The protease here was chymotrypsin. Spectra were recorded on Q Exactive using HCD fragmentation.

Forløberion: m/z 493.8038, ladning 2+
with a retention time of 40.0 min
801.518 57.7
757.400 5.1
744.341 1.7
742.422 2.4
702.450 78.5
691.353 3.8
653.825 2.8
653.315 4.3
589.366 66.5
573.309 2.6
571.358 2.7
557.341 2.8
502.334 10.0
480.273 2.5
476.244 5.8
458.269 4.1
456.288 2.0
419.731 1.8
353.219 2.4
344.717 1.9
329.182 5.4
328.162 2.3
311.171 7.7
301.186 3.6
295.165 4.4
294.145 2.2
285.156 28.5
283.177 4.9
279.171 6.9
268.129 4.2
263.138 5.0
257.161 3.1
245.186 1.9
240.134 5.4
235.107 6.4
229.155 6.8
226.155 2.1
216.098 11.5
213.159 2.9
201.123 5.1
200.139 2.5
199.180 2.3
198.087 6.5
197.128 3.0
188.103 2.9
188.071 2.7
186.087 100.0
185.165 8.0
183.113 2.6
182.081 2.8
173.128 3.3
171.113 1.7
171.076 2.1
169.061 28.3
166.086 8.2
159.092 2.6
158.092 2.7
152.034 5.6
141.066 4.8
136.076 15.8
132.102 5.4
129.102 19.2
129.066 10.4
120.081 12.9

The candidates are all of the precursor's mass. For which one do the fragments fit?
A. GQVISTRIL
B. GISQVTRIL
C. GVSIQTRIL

GQVISTRIL, listed as A.

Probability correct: 99%
Labelled peaks: b2 186.087, y6 702.450, y5 589.366, y7 801.518, b3 285.156, b2-NH3 169.061, y4 502.334, VI-CO internal 185.165, y1 132.102, IS internal 201.123, b3-NH3 268.129, ISTR internal 458.269, IS-CO internal 173.128, a3 257.161, VI internal 213.159, y5-H2O 571.358, a2 158.092, IS-H2O internal 183.113, b7 742.422, y8-H2O++ 456.288, y2 245.186